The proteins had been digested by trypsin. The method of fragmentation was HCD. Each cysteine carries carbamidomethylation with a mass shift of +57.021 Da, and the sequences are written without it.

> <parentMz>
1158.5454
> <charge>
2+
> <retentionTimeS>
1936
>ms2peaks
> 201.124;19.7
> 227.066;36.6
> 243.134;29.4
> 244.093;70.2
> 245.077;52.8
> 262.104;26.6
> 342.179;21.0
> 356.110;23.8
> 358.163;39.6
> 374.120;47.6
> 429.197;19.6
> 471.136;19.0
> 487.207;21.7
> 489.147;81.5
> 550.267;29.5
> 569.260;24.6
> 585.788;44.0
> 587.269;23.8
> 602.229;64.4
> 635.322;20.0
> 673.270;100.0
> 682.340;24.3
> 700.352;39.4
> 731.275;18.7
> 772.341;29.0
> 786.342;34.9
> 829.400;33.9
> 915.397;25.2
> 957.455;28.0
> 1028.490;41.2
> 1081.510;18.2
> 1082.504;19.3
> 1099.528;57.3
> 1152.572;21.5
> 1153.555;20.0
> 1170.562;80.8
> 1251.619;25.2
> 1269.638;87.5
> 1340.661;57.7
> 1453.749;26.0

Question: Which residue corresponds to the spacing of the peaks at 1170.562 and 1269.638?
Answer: Observed 99.076, residue mass 99.068, matched to valine (V).

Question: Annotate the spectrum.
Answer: y2 = 262.10; b5 = 587.27; b6 = 700.35; b7 = 829.40; b8 = 957.46; b9 = 1028.49; b10 = 1099.53; b10++ = 550.27; b11 = 1170.56; b11++ = 585.79; b12 = 1269.64; b12++ = 635.32; b13 = 1340.66; b14 = 1453.75; y2-H2O = 244.09; y2-NH3 = 245.08; y3-NH3 = 358.16; y5-NH3 = 602.23; y6-NH3 = 731.28; b5-H2O = 569.26; b6-H2O = 682.34; b10-H2O = 1081.51; b10-NH3 = 1082.50; b12-H2O = 1251.62; internal EL = 243.13; internal QAAA = 342.18; internal DEE-H2O = 356.11; internal DEE = 374.12; internal AIDE = 429.20; internal IDEE = 487.21; internal DEED = 489.15

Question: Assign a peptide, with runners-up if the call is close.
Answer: EAEKELEQAAAVAIDEEDIEN, probability 99%

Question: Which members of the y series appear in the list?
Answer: y2.

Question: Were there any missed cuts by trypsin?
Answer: The missed-cleavage count is 1, with no cut after K4.

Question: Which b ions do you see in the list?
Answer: b5, b6, b7, b8, b9, b10, b11, b12, b13 and b14.